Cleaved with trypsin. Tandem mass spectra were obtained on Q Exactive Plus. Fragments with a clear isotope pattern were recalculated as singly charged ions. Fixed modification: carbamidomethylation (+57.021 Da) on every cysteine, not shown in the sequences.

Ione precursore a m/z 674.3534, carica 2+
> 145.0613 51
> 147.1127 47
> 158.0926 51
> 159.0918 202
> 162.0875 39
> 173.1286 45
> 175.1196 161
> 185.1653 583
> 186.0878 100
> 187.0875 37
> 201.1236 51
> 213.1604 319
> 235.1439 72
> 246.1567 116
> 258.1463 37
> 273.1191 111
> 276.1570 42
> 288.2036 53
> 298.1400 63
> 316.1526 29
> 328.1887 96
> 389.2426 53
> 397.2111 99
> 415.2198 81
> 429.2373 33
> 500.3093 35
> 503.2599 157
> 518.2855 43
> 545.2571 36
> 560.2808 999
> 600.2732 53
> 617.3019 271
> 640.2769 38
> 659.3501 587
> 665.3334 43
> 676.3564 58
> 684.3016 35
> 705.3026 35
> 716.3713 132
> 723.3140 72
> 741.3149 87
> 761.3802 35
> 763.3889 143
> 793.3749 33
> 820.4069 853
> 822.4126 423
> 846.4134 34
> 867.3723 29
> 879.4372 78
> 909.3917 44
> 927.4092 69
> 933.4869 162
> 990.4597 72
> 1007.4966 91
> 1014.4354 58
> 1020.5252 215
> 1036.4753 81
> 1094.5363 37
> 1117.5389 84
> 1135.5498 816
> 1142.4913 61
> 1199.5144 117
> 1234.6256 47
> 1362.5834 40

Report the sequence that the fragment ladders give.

Precursor (2+) at m/z 674.3534: neutral mass 1346.692 Da.

y ions, from the C-terminus, starting at water plus a proton (19.018):
y1 147.1127: +128.0949 = K
y2 276.1570: +129.0443 = E
y3 389.2426: +113.0856 = L/I
y4 518.2855: +129.0429 = E
y6 676.3564: +158.0709 = maybe A + S, or G + T; order not shown
y7 763.3889: +87.0325 = S
y8 820.4069: +57.0180 = G
y9 933.4869: +113.0800 = L/I
y10 1020.5252: +87.0383 = S
y11 1135.5498: +115.0246 = D
y12 1234.6256: +99.0758 = V
Mass difference, last y ion to MH+: 113.07 = L/I

Stepping through the b ions from the N-terminus, beginning from a proton (1.007):
b2 213.1604: +212.1531 = maybe L/I + V; order not shown
b3 328.1887: +115.0283 = D
b4 415.2198: +87.0311 = S

From these steps alone: LVDSLGS{158.0709}ELEK. Leu and Ile weigh the same, so both are written L.

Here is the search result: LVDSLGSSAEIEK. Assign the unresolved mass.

158.0709 = SA (calculated 158.069)
Total: 1346.693 Da calculated, 1346.692 Da from the precursor.

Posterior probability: 0.99
Peak identities: 147.1127: y1 | 276.1570: y2 | 389.2426: y3 | 518.2855: y4 | 676.3564: y6 | 763.3889: y7 | 820.4069: y8 | 933.4869: y9 | 1020.5252: y10 | 1135.5498: y11 | 1234.6256: y12 | 213.1604: b2 | 328.1887: b3 | 415.2198: b4 | 258.1463: y2-H2O | 1117.5389: y11-H2O | 397.2111: b4-H2O | 185.1653: a2 | 145.0613: int. GS | 173.1286: int. SL-CO | 201.1236: int. SL | 298.1400: int. DSL-H2O | 316.1526: int. DSL